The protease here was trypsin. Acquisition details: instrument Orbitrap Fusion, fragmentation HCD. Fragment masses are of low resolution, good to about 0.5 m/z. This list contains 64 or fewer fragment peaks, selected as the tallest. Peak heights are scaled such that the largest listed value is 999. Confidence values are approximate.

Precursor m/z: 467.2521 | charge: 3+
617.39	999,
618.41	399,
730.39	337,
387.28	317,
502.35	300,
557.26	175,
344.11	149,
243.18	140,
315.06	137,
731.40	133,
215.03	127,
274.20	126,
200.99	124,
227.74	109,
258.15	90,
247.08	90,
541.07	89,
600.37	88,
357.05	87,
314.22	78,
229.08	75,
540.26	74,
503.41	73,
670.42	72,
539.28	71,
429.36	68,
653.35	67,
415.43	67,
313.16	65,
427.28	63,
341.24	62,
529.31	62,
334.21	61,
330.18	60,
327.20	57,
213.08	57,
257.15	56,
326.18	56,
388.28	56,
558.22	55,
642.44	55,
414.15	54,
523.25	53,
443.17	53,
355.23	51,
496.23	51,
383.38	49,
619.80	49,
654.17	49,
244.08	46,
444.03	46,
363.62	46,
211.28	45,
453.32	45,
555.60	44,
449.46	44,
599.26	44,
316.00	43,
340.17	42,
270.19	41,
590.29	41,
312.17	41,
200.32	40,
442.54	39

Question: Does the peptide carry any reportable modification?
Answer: Nope.

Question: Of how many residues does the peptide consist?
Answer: 12 residues.

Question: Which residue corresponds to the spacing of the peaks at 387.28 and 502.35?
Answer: They sit 115.07 apart, and that matches aspartate (D) (residue mass 115.03).

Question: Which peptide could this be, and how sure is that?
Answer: LEAENILDDLVR (99%)

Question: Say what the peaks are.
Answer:
y5 617.39
y5 M+1 618.41
y6 730.39
y3 387.28
y4 502.35
b5 557.26
b2 243.18
y6 M+1 731.40
y2 274.20
y5-NH3 600.37
b3 314.22
b5-NH3 540.26
y4 M+1 503.41
b6 670.42
b5-H2O 539.28
y3 M+1 388.28
b5 M+1 558.22
b4 443.17